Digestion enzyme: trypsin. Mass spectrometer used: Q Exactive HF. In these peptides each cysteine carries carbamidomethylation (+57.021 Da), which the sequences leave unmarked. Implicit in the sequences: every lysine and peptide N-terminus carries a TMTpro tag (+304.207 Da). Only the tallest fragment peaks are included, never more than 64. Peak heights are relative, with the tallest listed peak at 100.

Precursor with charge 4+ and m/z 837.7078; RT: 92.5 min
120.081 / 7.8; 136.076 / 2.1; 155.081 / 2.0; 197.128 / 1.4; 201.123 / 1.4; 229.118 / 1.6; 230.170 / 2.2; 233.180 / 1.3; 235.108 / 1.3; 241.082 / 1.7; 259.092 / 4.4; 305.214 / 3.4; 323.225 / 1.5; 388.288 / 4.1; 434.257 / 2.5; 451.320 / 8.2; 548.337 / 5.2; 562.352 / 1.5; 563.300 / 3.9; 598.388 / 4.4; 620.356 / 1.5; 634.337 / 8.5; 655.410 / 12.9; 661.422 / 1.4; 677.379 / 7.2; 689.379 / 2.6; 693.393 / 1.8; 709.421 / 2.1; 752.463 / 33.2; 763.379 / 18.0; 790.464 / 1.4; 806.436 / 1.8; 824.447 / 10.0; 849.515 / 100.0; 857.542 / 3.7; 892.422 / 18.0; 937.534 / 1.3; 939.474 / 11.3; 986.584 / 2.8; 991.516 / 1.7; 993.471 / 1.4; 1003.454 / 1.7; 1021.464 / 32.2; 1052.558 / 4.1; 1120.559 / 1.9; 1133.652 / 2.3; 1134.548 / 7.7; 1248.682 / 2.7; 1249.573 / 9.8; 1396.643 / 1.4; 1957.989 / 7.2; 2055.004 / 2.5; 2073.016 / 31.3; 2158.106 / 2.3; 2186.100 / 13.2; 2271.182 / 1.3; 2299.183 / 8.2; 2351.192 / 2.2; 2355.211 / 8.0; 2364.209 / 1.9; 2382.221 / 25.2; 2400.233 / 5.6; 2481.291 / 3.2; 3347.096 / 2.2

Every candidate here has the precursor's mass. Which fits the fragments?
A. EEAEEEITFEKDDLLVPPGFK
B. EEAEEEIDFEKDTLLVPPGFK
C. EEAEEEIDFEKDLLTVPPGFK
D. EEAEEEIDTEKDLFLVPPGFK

C (EEAEEEIDFEKDLLTVPPGFK). Matched b and y ions stand at 13 for A, 17 for B, 19 for C and 15 for D.

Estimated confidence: confident, 99%
Matched peaks: 451.320 y1, 598.388 y2, 655.410 y3, 752.463 y4, 849.515 y5, 434.257 b1, 563.300 b2, 634.337 b3, 763.379 b4, 892.422 b5, 1021.464 b6, 1134.548 b7, 1249.573 b8, 1396.643 b9, 1957.989 b11, 2073.016 b12, 2186.100 b13, 2299.183 b14, 2400.233 b15, 1003.454 b6-H2O, 2055.004 b12-H2O, 2382.221 b15-H2O, 2481.291 b16-H2O, 993.471 a6, 2158.106 a13, 2271.182 a14, 155.081 internal PG, 197.128 internal VP, 201.123 internal TV, 229.118 internal ID, 241.082 internal EE-H2O, 259.092 internal EE, 548.337 internal KD, 562.352 internal EK, 661.422 internal KDL, 677.379 internal EKD, 709.421 internal FEK, 790.464 internal EKDL, 824.447 internal DFEK, 120.081 F immonium, 305.214 tag ion